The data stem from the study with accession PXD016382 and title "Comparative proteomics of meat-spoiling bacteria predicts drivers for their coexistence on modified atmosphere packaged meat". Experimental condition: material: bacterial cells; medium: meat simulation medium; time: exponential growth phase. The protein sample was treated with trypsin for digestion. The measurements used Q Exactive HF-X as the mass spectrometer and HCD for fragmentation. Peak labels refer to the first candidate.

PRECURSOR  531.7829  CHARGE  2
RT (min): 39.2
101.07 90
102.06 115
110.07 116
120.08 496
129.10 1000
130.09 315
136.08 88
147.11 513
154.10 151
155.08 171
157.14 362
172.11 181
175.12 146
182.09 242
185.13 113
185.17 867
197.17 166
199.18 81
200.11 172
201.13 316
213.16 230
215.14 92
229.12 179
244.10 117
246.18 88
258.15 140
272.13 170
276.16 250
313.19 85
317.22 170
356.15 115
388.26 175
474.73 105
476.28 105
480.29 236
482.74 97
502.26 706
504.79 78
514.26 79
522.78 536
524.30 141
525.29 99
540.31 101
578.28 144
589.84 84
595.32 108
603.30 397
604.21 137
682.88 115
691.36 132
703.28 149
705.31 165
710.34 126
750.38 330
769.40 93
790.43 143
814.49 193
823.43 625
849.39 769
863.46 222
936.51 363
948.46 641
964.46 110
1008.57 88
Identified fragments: {"y1 +K": 147.11, "y2 +E": 276.16, "y4 +PE": 502.26, "y5 +T": 603.30, "y6 +F": 750.38, "y7 +L": 863.46, "b2 +QA": 200.11, "b3 +L": 313.19, "y1-H2O": 129.10, "y1-NH3": 130.09, "y2-H2O": 258.15, "b2-H2O": 182.09, "b7-H2O": 769.40, "a1": 101.07, "a2": 172.11, "precursor-H2O++": 522.78, "internal PEE": 356.15, "E immonium": 102.06, "F immonium": 120.08}
Likeliest peptide: QALFTPEEK, firm
Molecular formula: C48H75N11O16 | Theoretical neutral mass: 1061.5393 Da | Precursor mass error: +11.2 ppm | Bonds covered: 6 of 8 | Observed mass: 1061.551 Da | Order taken from the database: Q1-A2, P6-E7